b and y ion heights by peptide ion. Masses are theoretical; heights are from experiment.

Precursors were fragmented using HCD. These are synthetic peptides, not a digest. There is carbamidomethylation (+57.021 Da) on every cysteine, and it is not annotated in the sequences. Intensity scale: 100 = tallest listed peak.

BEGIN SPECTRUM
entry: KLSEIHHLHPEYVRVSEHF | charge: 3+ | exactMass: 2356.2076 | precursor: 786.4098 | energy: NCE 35
|| Peak m/z || Abundance || annotation ||
|| 166.086 || 7 || y1 ||
|| 242.186 || 17 || b2 ||
|| 303.145 || 35 || y2 ||
|| 329.218 || 3 || b3 ||
|| 423.235 || 12 || b7++ ||
|| 432.188 || 3 || y3 ||
|| 458.261 || 5 || b4 ||
|| 479.777 || 3 || b8++ ||
|| 518.764 || 3 || y8++ ||
|| 519.220 || 7 || y4 ||
|| 548.307 || 17 || b9++ ||
|| 571.345 || 7 || b5 ||
|| 618.288 || 7 || y5 ||
|| 631.812 || 50 || y10++ ||
|| 700.341 || 23 || y11++ ||
|| 708.404 || 27 || b6 ||
|| 742.886 || 3 || b12++ ||
|| 756.883 || 3 || y12++ ||
|| 774.389 || 7 || y6 ||
|| 825.413 || 18 || y13++ ||
|| 845.463 || 17 || b7 ||
|| 873.458 || 7 || y7 ||
|| 893.942 || 22 || y14++ ||
|| 950.484 || 10 || y15++ ||
|| 958.547 || 23 || b8 ||
|| 1015.006 || 7 || y16++ ||
|| 1028.042 || 8 || b17++ ||
|| 1036.521 || 15 || y8 ||
|| 1058.522 || 32 || y17++ ||
|| 1095.606 || 15 || b9 ||
|| 1115.064 || 15 || y18++ ||
|| 1165.564 || 8 || y9 ||
|| 1262.616 || 100 || y10 ||
|| 1399.675 || 18 || y11 ||
|| 1512.759 || 7 || y12 ||
END SPECTRUM

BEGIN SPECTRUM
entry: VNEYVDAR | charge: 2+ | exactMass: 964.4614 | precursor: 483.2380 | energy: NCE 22
|| Peak m/z || Abundance || annotation ||
|| 175.119 || 3 || y1 ||
|| 214.119 || 62 || b2 ||
|| 246.156 || 33 || y2 ||
|| 343.161 || 31 || b3 ||
|| 361.183 || 33 || y3 ||
|| 376.682 || 2 || y6++ ||
|| 433.704 || 20 || y7++ ||
|| 460.251 || 71 || y4 ||
|| 506.225 || 9 || b4 ||
|| 605.293 || 3 || b5 ||
|| 623.315 || 66 || y5 ||
|| 720.320 || 3 || b6 ||
|| 752.357 || 100 || y6 ||
|| 866.400 || 34 || y7 ||
END SPECTRUM

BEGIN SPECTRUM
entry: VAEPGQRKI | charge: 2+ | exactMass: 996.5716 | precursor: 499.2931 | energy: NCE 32
|| Peak m/z || Abundance || annotation ||
|| 171.113 || 42 || b2 ||
|| 300.155 || 8 || b3 ||
|| 349.719 || 62 || y6++ ||
|| 414.240 || 3 || y7++ ||
|| 449.759 || 6 || y8++ ||
|| 601.378 || 9 || y5 ||
|| 698.431 || 100 || y6 ||
|| 827.473 || 17 || y7 ||
|| 898.510 || 11 || y8 ||
END SPECTRUM

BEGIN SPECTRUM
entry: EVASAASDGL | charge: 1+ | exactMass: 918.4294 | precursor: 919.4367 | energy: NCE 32
|| Peak m/z || Abundance || annotation ||
|| 189.123 || 47 || y2 ||
|| 229.118 || 100 || b2 ||
|| 300.155 || 85 || b3 ||
|| 304.150 || 43 || y3 ||
|| 387.187 || 38 || b4 ||
|| 391.182 || 53 || y4 ||
|| 458.225 || 75 || b5 ||
|| 462.219 || 62 || y5 ||
|| 529.262 || 49 || b6 ||
END SPECTRUM